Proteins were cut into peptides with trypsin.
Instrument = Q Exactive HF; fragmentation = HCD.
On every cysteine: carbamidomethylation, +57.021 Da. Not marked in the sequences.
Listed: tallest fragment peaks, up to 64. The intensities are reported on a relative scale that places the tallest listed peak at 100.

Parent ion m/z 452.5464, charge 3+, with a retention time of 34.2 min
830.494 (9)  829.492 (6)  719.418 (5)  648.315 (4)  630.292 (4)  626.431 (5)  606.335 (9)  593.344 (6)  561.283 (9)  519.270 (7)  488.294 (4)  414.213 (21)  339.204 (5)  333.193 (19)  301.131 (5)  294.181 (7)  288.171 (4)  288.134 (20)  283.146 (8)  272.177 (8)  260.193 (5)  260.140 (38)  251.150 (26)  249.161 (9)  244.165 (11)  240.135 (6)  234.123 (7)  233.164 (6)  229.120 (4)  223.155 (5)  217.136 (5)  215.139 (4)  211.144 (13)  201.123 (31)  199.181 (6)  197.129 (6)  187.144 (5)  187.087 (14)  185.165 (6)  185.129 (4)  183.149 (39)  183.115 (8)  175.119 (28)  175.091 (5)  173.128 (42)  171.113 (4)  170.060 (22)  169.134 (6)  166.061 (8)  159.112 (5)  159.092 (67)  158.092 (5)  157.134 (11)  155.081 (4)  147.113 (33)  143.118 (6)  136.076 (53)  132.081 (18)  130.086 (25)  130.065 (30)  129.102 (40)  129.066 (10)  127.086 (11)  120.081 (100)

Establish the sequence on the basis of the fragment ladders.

The precursor is at m/z 452.5464, its charge is 3+, and its neutral mass is 1354.617 Da.

In the y series, reading runs from the C-terminus and begins at water plus a proton (19.018):
y1 147.113: +128.095 = K
y2 333.193: +186.080 = W
y3 519.270: +186.077 = W
y4 648.315: +129.045 = E
Difference between MH+ and the last y ion: 707.31 = unidentified residues

The b-ion series, read from the N-terminus, with a start of 1.007 (one proton):
b2 251.150: +250.143 = tentatively H + L/I, order unknown
b3 414.213: +163.063 = Y
b4 561.283: +147.070 = F

Across the two ladders, b 561.283 to the complement of y 648.315: 147.03 = M(+15.99)

Reading, N- to C-terminus: [gap 250.143]YFM(ox)EWWK (unresolved stretches are given as masses).

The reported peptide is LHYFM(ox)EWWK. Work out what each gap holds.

250.143 = LH (calculated 250.143)
Its calculated mass is 1354.617 Da, and the precursor gives 1354.617.

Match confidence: 99%
Peak labels: 120.081: immonium F, 129.102: y1-H2O, 130.086: y1-NH3, 136.076: immonium Y, 147.113: y1, 159.092: immonium W, 223.155: a2, 251.150: b2, 260.140: y3++, 301.131: internal HY, 333.193: y2, 414.213: b3, 519.270: y3, 561.283: b4, 648.315: y4